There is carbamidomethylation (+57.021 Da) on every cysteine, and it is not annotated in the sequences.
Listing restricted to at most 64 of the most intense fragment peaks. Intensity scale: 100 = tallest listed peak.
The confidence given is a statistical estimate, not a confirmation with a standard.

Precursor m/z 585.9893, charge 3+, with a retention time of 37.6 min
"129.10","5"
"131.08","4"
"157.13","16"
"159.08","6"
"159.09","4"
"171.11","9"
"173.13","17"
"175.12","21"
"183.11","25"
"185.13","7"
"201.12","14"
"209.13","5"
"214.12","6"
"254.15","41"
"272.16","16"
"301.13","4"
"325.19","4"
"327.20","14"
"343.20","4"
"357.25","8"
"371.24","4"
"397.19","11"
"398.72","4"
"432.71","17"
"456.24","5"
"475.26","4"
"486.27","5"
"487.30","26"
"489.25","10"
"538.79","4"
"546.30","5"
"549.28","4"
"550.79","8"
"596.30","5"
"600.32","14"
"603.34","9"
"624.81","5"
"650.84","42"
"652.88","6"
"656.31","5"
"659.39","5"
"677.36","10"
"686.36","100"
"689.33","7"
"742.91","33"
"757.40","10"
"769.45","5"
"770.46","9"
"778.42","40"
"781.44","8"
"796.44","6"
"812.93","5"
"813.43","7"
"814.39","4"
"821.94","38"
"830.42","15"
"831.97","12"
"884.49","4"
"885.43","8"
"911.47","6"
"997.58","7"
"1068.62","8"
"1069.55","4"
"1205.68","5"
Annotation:
131.08 internal-SA-CO
157.13 internal-AI-CO
159.08 internal-SA
171.11 internal-AV
173.13 a2
175.12 y1
183.11 b2-H2O
185.13 internal-AI
201.12 b2
214.12 internal-VN
254.15 b3-H2O
272.16 b3
343.20 internal-SAIA
487.30 y5
550.79 y10++
600.32 y11++
650.84 y12++
677.36 y13-H2O++
686.36 y13++
742.91 y14++
778.42 y15++
812.93 y16-H2O++
813.43 y16-H2O++ iso1
821.94 y16++
830.42 y8
Best hit: LSAIATVNRPMDAVAAR (0.99)
Modifications: none | Share of listed intensity explained: 68% | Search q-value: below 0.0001 | Stretches of unproven order: N8-R9, P10-D12, A13-A16

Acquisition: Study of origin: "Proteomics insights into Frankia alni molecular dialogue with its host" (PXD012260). Taxon: Frankia alni ACN14a. For digestion, trypsin was used. The instrument used was Q Exactive.